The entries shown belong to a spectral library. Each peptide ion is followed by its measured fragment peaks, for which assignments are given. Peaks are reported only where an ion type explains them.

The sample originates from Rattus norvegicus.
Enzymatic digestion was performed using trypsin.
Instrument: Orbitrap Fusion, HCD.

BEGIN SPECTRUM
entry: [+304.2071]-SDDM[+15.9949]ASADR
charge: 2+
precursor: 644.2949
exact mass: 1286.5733
158.093 13% y1-NH3
175.119 100% y1
273.120 11% y2-NH3
344.157 5% y3-NH3
361.184 12% y3
392.247 6% b1
431.189 7% y4-NH3
448.216 4% y4
479.279 9% a2
507.275 10% b2
519.253 12% y5
594.308 17% a3
602.291 68% y6-CH4SO
612.296 56% precursor-CH4SO^2
622.302 26% b3
666.288 4% y6
705.338 8% b4-CH4SO
717.317 27% y7-CH4SO
769.336 3% b4
776.375 5% b5-CH4SO
863.410 4% b6-CH4SO
END SPECTRUM
Chance of being right: 99%

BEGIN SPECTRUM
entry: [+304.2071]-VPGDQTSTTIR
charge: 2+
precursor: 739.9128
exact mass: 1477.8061
158.093 7% y1-NH3
175.119 54% y1
270.109 14% int PGD
288.204 11% y2
305.215 52% whole tag
376.288 66% a1
389.251 8% y3
398.168 18% int PGDQ
404.283 100% b1
490.299 6% y4
499.216 8% int PGDQT
577.332 9% y5
788.427 9% y7-H2O
789.410 7% y7-NH3
806.438 74% y7
1057.527 7% y10-H2O
1058.516 11% y10-NH3
1075.540 71% y10
END SPECTRUM
Chance of being right: 99%

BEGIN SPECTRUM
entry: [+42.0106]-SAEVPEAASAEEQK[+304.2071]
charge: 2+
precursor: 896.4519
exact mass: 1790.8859
183.077 62% b2-H2O
199.108 10% int PE-CO
201.087 100% b2
227.103 31% int PE
298.140 38% int PEA
302.135 10% a3
305.215 6% whole tag
312.119 3% b3-H2O
330.130 66% b3
369.177 15% int PEAA
429.198 4% b4
451.320 25% y1
456.209 3% int PEAAS
562.352 3% y2-NH3
579.379 16% y2
690.410 3% y3-H2O
708.422 14% y3
837.463 13% y4
908.499 3% y5
995.534 11% y6
1066.568 11% y7
1137.605 3% y8
1363.700 9% y10
END SPECTRUM
Chance of being right: 99%